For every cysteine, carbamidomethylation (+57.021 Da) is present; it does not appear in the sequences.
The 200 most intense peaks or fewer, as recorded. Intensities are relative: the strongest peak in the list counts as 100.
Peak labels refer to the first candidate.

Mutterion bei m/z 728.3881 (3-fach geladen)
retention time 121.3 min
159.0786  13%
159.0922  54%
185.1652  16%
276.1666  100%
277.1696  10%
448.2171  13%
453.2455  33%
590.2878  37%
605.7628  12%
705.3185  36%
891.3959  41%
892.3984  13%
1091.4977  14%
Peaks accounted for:
276.1666	y2
448.2171	y4
590.2878	y6
705.3185	y7
891.3959	y8
1091.4977	y10
185.1652	a2
453.2455	internal PGAGAV
159.0922	Imm-W
277.1696	y2 isotope
892.3984	y8 isotope
Peptide candidates:
- VIPGAGAVVGSALSIWDAAGDTR (0.90)
Modified residues: none; Calculated monoisotopic mass: 2182.1382 Da; Explained intensity: 94%; Bonds covered: 6 of 22; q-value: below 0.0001; Stretches of unproven order: V1-L13, S14-I15, G20-D21, T22-R23

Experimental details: The sample originates from Microbacterium sp. LEw-1055. Conditions of this sample: strain: Viu22. The protein sample was treated with trypsin for digestion. Acquisition was done on Q Exactive HF.